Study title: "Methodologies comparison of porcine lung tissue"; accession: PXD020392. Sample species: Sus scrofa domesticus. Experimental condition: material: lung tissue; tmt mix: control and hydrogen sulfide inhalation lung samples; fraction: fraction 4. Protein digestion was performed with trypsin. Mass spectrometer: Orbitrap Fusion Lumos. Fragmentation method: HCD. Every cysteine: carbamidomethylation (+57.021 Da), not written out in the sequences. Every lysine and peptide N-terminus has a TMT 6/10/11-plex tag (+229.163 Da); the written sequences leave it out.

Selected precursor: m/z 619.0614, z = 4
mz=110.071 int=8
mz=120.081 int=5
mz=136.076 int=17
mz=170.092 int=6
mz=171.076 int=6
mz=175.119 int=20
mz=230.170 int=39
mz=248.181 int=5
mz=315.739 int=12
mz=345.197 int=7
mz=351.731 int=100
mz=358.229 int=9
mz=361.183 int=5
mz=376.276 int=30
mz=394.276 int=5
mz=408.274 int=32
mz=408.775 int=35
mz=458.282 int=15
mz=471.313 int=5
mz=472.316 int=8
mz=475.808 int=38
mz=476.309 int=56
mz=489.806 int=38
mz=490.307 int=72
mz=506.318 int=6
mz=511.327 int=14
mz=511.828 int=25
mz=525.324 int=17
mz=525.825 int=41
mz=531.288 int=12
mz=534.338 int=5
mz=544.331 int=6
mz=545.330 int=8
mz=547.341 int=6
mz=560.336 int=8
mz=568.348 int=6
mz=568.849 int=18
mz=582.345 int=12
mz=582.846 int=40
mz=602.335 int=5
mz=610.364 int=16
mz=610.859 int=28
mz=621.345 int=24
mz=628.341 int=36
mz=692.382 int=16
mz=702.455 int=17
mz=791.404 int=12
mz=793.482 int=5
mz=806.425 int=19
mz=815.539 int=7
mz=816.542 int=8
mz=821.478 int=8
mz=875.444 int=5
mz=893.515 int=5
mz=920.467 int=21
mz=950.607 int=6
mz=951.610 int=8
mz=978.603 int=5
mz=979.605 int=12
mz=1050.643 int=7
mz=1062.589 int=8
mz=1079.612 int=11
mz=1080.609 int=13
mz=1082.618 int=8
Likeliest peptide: DLYANNVLSGGTTM[Oxidation]YPGIADR
Assignment confidence: 99%
Competing matches: none
Modified residues: oxidation on M14 | Theoretical neutral mass: 2472.2158 Da | Precursor error: +0.3 ppm | Intensity explained: 22% | Precursor neutral mass: 2472.216 Da | Residues the ladder does not order: V7-M14, G17-I18, A19-D20
Assignments: 136.076 immonium Y | 175.119 y1 | 230.170 tag ion | 345.197 b1 | 361.183 y3 | 458.282 b2 | 531.288 y5 | 621.345 b3 | 628.341 y6 | 692.382 b4 | 791.404 y7 | 806.425 b5 | 920.467 b6